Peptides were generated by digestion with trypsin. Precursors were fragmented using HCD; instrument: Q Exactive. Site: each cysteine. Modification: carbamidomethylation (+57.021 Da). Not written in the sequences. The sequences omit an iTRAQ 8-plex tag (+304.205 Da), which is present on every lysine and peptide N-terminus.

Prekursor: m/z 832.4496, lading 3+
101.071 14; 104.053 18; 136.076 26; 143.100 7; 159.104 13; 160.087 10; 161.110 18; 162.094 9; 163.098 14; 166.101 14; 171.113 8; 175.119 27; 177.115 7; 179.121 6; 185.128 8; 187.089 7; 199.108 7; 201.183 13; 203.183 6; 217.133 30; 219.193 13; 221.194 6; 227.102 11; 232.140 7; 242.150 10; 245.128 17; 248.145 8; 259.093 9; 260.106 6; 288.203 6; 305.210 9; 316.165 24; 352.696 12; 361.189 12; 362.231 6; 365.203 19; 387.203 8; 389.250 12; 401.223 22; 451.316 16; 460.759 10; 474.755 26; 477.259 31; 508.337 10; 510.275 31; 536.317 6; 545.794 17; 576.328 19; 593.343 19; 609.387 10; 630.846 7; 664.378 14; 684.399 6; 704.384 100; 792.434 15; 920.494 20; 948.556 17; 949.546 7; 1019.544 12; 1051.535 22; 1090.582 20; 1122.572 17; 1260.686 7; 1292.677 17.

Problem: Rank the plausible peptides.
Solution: GDVQPFAALGLAM[Oxidation]QQAGFVVR, probability 0.99

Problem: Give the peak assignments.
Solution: 101.07 (Q immonium); 104.05 (M immonium); 175.12 (y1); 242.15 (int ALG); 305.21 (intact tag); 316.17 (int PFA); 362.23 (b1); 387.20 (int PFAA); 477.26 (b2); 576.33 (b3); 704.38 (b4); 1019.54 (b7); 1051.54 (y9); 1090.58 (b8); 1122.57 (y10); 1260.69 (b10); 1292.68 (y12)